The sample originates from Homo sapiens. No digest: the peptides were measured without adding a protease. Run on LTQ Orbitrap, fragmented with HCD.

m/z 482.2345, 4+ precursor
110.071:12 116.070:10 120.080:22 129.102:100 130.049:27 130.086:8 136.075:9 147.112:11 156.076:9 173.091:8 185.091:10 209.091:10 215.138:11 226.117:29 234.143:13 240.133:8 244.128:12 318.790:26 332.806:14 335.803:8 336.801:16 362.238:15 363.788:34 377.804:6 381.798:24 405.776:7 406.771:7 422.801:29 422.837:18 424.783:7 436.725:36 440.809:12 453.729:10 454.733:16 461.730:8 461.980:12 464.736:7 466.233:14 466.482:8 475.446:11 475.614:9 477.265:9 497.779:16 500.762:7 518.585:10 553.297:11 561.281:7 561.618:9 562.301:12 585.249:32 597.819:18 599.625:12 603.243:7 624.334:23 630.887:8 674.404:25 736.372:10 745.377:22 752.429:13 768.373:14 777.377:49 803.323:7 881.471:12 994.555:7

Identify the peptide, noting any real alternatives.
[+42.0106]-SDKPDM[+15.9949]AEIEKFDKSK
ID confidence: very high, 99%

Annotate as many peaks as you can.
immonium F at 120.080, y1-H2O at 129.102, b1 at 130.049, y1-NH3 at 130.086, y1 at 147.112, y2 at 234.143, y3 at 362.238, p-CH4SO++++ at 466.233, p-CH4SO++++ 13C at 466.482, y4 at 477.265, y8++ at 497.779, y13+++ at 518.585, y9-H2O++ at 553.297, y14+++ at 561.281, y14+++ 13C at 561.618, y9++ at 562.301, b5 at 585.249, y10++ at 597.819, y15+++ at 599.625, y5 at 624.334, y13-CH4SO++ at 745.377, y6 at 752.429, y13-H2O++ at 768.373, y13++ at 777.377, b7 at 803.323, y7 at 881.471, y8 at 994.555

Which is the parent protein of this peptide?
Thymosin beta-4 (TMSB4X, P62328), residues 2 to 17.

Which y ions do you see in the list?
y1, y2, y3, y4, y5, y6, y7, y8, y9, y10, y13, y14 and y15.

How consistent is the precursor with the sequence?
m/z (calc) = 482.2345; error = 0.0 ppm.

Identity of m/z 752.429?
What appears at m/z 752.429 is y6, namely the last 6 residues (KFDKSK), charge 1+.